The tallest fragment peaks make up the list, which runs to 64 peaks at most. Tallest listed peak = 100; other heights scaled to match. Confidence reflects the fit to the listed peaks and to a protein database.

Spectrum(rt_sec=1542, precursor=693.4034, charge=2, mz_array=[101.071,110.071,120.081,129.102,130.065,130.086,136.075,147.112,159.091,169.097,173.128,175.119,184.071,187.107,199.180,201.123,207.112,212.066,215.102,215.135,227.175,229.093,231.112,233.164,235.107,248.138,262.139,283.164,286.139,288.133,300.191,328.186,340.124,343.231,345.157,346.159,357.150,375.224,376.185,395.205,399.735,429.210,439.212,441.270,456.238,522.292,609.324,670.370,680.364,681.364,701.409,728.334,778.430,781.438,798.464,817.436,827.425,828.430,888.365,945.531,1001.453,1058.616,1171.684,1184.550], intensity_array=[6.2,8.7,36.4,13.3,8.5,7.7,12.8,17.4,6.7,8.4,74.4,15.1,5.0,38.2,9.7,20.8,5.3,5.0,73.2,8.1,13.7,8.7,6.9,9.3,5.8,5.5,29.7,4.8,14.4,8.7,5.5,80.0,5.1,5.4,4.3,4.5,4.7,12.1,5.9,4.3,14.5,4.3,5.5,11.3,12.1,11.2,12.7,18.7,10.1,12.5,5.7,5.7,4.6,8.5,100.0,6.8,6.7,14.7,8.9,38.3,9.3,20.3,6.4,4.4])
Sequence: DVILFPAMRPVK (confident, 99%)
Modified residues: none
Calculated monoisotopic mass: 1384.7901 Da
Precursor mass error: +1.6 ppm
Precursor neutral mass: 1384.792 Da
Stretches of unproven order: D1-V2, A7-R9, P10-V11
Fragment ions: 120.08 -> imm(F) | 129.10 -> y1-H2O | 130.09 -> y1-NH3 | 147.11 -> y1 | 169.10 -> int. PA | 187.11 -> a2 | 199.18 -> int. IL-CO | 215.10 -> b2 | 227.18 -> int. IL | 300.19 -> a3 | 328.19 -> b3 | 343.23 -> y3 | 399.74 -> y7++ | 441.27 -> b4 | 456.24 -> int. PAMR | 522.29 -> b9++ | 701.41 -> y6 | 781.44 -> y7-NH3 | 798.46 -> y7 | 945.53 -> y8 | 1058.62 -> y9
Probably co-isolated: SLNNQFASFIDK (2+, m/z 692.35): 201.12 -> b2 | 262.14 -> y2 | 375.22 -> y3 | 429.21 -> b4 | 609.32 -> y5 | 680.36 -> y6 | 827.43 -> y7

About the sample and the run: The digest was prepared with trypsin. Fragmented using HCD.